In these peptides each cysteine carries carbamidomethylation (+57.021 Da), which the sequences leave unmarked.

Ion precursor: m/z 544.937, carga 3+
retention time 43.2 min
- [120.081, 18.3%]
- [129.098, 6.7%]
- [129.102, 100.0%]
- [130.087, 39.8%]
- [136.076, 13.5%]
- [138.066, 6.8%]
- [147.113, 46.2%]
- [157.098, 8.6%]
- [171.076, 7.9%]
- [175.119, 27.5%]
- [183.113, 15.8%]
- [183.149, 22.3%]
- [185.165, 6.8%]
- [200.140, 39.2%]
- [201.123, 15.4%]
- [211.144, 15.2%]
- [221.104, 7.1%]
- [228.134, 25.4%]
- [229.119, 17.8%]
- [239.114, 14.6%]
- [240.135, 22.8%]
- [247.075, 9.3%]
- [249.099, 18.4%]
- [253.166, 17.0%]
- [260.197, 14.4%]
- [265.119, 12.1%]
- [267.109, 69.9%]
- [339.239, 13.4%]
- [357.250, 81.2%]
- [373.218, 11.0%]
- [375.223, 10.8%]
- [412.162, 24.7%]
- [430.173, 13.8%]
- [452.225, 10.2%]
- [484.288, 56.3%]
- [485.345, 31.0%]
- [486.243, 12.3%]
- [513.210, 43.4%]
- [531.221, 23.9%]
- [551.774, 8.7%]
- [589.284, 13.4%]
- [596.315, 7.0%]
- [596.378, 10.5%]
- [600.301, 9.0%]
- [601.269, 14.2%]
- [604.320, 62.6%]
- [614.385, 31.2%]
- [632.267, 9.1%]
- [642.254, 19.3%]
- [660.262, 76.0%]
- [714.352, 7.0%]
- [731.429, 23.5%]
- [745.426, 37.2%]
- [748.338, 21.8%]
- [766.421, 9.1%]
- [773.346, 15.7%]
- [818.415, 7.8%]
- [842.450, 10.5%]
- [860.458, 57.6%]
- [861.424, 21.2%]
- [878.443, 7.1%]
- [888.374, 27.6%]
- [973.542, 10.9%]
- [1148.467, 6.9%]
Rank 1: HEYTELDMEKPLK
Probability correct: 99%
Share of listed intensity explained: 65%
Bond coverage: 11 of 12
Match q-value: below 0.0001
Source protein: UBX domain protein 1 (ubxn1, A0A8C4ETL0)
Residues: 280-292
Organism: Dicentrarchus labrax
Observed mass: 1631.789 Da
Assigned peaks:
- [120.081, 18.3%] "n/a"
- [129.098, 6.7%] "n/a"
- [129.102, 100.0%] "y1-H2O"
- [130.087, 39.8%] "y1-NH3"
- [136.076, 13.5%] "imm. Y"
- [138.066, 6.8%] "n/a"
- [147.113, 46.2%] "y1"
- [157.098, 8.6%] "n/a"
- [171.076, 7.9%] "n/a"
- [175.119, 27.5%] "n/a"
- [183.113, 15.8%] "n/a"
- [183.149, 22.3%] "int PL-CO"
- [185.165, 6.8%] "n/a"
- [200.140, 39.2%] "n/a"
- [201.123, 15.4%] "int LD-CO"
- [211.144, 15.2%] "int PL"
- [221.104, 7.1%] "n/a"
- [228.134, 25.4%] "n/a"
- [229.119, 17.8%] "int LD"
- [239.114, 14.6%] "a2"
- [240.135, 22.8%] "n/a"
- [247.075, 9.3%] "int DM"
- [249.099, 18.4%] "b2-H2O"
- [253.166, 17.0%] "n/a"
- [260.197, 14.4%] "y2"
- [265.119, 12.1%] "int YT"
- [267.109, 69.9%] "b2"
- [339.239, 13.4%] "y3-H2O"
- [357.250, 81.2%] "y3"
- [373.218, 11.0%] "y6++"
- [375.223, 10.8%] "n/a"
- [412.162, 24.7%] "b3-H2O"
- [430.173, 13.8%] "b3"
- [452.225, 10.2%] "n/a"
- [484.288, 56.3%] "n/a"
- [485.345, 31.0%] "y4"
- [486.243, 12.3%] "n/a"
- [513.210, 43.4%] "b4-H2O"
- [531.221, 23.9%] "b4"
- [551.774, 8.7%] "n/a"
- [589.284, 13.4%] "n/a"
- [596.315, 7.0%] "n/a"
- [596.378, 10.5%] "y5-H2O"
- [600.301, 9.0%] "n/a"
- [601.269, 14.2%] "n/a"
- [604.320, 62.6%] "n/a"
- [614.385, 31.2%] "y5"
- [632.267, 9.1%] "a5"
- [642.254, 19.3%] "b5-H2O"
- [660.262, 76.0%] "b5"
- [714.352, 7.0%] "n/a"
- [731.429, 23.5%] "n/a"
- [745.426, 37.2%] "y6"
- [748.338, 21.8%] "n/a"
- [766.421, 9.1%] "n/a"
- [773.346, 15.7%] "b6"
- [818.415, 7.8%] "n/a"
- [842.450, 10.5%] "y7-H2O"
- [860.458, 57.6%] "y7"
- [861.424, 21.2%] "n/a"
- [878.443, 7.1%] "n/a"
- [888.374, 27.6%] "b7"
- [973.542, 10.9%] "y8"
- [1148.467, 6.9%] "b9"
Apparently also in the isolation window: LRVDPANFR, charge 2, m/z 544.30; its peaks: y1 175.119, b4 484.288, y5 604.320, b7 766.421, y7 818.415

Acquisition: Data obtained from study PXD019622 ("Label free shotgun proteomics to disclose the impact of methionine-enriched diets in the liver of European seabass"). Derived from Dicentrarchus labrax. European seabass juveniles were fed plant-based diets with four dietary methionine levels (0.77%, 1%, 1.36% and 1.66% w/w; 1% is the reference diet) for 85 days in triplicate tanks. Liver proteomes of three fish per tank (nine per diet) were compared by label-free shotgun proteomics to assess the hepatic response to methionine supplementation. Recorded for this sample: material: liver; time: 85 days of feeding. Protease: trypsin. The instrument used was Q Exactive.